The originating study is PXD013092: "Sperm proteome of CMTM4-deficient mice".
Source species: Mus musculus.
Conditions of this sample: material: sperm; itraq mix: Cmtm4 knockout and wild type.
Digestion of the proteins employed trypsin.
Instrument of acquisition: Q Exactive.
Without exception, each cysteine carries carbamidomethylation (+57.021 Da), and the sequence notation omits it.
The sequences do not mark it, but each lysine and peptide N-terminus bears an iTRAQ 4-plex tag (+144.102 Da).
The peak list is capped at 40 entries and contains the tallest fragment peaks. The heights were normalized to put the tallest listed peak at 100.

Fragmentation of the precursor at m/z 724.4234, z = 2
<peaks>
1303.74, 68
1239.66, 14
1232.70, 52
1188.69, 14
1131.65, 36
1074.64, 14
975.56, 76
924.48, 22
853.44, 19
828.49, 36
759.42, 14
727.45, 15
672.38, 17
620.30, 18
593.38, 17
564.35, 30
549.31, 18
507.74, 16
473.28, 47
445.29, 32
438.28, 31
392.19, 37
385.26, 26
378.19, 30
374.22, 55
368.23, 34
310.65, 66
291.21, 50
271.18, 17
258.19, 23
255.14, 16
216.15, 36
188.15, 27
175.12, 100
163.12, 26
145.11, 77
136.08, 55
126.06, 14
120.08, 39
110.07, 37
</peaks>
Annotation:
120.08	F immonium
145.11	cleaved tag
175.12	y1
188.15	a1
216.15	b1
271.18	y2-17
368.23	y3-17
374.22	b3
385.26	y3
445.29	a4
473.28	b4
727.45	y6
828.49	y7
975.56	y8
1074.64	y9
1131.65	y10
1232.70	y11
Proposed sequence: ATGVFTTLQPLR
Conf.: secure
Elemental formula: C63[13C]3H110N17[15N]O18 | Error: +0.4 ppm | Intensity explained: 52% | Bond coverage: 8 of 11 | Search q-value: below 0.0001 | Protein's organism: Mus musculus | Order not shown by the fragments: T7-Q9, P10-L11